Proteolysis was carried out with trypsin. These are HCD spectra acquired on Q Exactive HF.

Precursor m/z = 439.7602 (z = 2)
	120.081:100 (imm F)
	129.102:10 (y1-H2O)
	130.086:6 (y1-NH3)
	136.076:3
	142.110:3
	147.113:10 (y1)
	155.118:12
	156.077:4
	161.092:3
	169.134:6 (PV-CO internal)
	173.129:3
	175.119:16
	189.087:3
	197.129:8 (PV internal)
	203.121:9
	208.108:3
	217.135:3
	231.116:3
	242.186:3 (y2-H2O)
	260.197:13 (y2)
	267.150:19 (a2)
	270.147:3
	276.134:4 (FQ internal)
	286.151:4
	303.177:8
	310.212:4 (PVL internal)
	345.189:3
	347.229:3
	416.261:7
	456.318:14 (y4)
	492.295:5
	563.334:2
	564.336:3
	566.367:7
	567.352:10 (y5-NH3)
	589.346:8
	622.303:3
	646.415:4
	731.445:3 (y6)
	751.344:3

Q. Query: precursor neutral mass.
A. 877.506 Da, from (m/z − 1.00728) × 2.

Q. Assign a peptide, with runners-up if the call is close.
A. FFQPVLK, 98%